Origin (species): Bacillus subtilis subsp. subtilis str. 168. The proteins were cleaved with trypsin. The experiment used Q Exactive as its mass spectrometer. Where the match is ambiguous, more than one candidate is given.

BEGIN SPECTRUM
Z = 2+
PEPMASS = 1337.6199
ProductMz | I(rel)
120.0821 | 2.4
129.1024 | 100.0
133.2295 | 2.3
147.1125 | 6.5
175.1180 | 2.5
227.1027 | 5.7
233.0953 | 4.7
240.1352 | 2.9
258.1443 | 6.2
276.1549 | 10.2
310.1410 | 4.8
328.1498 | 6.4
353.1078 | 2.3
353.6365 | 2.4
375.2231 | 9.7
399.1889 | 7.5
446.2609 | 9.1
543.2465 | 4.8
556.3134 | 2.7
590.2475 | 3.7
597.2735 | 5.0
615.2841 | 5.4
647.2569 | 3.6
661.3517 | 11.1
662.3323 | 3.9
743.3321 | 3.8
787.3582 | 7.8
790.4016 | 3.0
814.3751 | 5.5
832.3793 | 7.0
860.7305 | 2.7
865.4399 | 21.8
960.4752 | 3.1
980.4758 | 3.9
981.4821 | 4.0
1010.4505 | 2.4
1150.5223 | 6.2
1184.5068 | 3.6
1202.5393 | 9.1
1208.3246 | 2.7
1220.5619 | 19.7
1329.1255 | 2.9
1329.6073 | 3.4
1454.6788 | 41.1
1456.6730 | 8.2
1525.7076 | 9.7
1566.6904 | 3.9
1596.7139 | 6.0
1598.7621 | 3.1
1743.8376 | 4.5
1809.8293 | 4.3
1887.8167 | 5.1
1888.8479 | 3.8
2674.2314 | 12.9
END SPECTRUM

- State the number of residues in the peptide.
  Its length is 25 residues.

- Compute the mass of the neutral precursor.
  Multiplying (m/z − 1.00728) by 2 gives a neutral mass of 2673.225 Da.

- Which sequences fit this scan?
  EMKPETAGSFAAPFTEDGFSQAVEK
Posterior probability: 0.98
Other possibilities: none found

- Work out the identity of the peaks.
  147.1125: y1 | 276.1549: y2 | 375.2231: y3 | 446.2609: y4 | 661.3517: y6 | 865.4399: y8 | 980.4758: y9 | 1454.6788: y13 | 1525.7076: y14 | 1743.8376: y16 | 615.2841: b5 | 787.3582: b7 | 1220.5619: b12 | 1150.5223: b22++ | 129.1024: y1-H2O | 258.1443: y2-H2O | 556.3134: y5-H2O | 790.4016: y7-H2O | 597.2735: b5-H2O | 1202.5393: b12-H2O | 233.0953: a2 | 1329.1255: p-NH3++ | 2674.2314: p | 227.1027: int(PE) | 240.1352: int(AAP) | 310.1410: int(PET-H2O) | 328.1498: int(PET) | 399.1889: int(PETA) | 590.2475: int(PFTED) | 120.0821: imm F | 981.4821: y9 iso1